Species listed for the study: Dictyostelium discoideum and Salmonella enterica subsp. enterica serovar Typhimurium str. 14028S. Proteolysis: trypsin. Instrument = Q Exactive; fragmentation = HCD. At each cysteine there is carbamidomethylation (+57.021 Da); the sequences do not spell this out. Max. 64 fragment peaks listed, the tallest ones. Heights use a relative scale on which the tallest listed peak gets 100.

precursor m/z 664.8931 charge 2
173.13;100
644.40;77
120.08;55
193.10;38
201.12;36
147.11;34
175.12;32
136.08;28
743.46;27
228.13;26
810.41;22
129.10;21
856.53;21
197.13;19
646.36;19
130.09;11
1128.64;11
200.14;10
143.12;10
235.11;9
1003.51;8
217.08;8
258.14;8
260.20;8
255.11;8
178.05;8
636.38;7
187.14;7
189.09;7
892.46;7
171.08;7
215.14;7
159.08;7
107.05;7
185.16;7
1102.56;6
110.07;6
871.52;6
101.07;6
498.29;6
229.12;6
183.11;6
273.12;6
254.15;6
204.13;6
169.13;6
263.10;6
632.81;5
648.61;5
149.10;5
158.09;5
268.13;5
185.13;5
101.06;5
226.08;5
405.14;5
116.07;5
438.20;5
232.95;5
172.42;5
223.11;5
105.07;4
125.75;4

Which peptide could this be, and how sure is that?
SIGNTIVPSTVIK
Posterior probability: 0.99

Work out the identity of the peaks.
* 173.13 = a(2)
* 644.40 = y(6)
* 201.12 = b(2)
* 147.11 = y(1)
* 743.46 = y(7)
* 129.10 = y(1)-H2O
* 856.53 = y(8)
* 130.09 = y(1)-NH3
* 1128.64 = y(11)
* 258.14 = b(3)
* 260.20 = y(2)
* 255.11 = internal GNT-H2O
* 183.11 = b(2)-H2O
* 273.12 = internal GNT

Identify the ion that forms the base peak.
At m/z 173.13 the ion is a(2), which denotes the first 2 residues (SI), charge 1+, minus CO.

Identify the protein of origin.
Probable isoleucine--tRNA ligase, mitochondrial (mileS, Q54CE4, Dictyostelium discoideum), residues 659 to 671.

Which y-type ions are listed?
y1, y2, y6, y7, y8 and y11.

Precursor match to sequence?
Theoretical m/z = 664.8928, thus error = +0.4 ppm.